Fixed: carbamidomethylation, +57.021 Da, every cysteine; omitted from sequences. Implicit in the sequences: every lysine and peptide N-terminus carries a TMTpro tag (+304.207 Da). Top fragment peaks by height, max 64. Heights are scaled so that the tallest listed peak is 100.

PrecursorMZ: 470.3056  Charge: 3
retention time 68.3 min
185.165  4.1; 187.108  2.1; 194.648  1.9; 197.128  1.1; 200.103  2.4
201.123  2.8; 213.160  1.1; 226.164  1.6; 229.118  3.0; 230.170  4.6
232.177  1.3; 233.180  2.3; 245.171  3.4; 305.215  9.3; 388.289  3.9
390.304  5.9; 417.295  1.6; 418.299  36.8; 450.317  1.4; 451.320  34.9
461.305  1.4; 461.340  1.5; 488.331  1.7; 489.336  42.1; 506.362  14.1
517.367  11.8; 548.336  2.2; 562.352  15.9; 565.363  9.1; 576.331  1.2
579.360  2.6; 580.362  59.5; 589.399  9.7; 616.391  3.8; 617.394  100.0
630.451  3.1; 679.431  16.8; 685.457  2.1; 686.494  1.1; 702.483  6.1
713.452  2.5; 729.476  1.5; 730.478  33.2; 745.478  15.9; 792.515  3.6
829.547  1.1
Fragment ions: {"y1 +K": 451.320, "y1²⁺": 226.164, "y2 +E": 580.362, "y3 +V": 679.431, "y4 +L": 792.515, "b1 +L": 418.299, "b2 +A": 489.336, "b3 +Q": 617.394, "b4 +L": 730.478, "b5 +V": 829.547, "y2-H2O": 562.352, "b4-NH3": 713.452, "a1": 390.304, "a2": 461.340, "a3": 589.399, "a4": 702.483, "internal LV-CO": 185.165, "internal AQ": 200.103, "internal VE-CO": 201.123, "internal LV": 213.160, "internal VE": 229.118, "cleaved tag": 305.215}
Best hit: LAQLVEK - almost certain, 99%
Elemental formula: C52[13C]14H115N11[15N]4O17
Share of listed intensity explained: 81%
Protein: Syntaxin binding protein 3 (Stxbp3, Q99PV2)
Protein positions: 207-213
Organism: Rattus norvegicus
Measured neutral mass: 1407.895 Da
Order not shown by the fragments: none

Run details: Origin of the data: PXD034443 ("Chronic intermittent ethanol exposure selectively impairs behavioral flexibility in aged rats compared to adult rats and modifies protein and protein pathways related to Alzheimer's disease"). The sample was obtained from Rattus norvegicus. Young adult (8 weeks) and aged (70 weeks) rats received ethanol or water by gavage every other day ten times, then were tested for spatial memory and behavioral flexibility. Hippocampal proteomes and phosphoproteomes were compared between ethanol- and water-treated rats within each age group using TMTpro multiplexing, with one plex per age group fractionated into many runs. Experimental condition: material: hippocampus; time: aged (70 weeks old at start); tmt mix: ethanol gavage and water gavage rats; fraction: 13. The digest was prepared with trypsin. Data acquired on Q Exactive HF.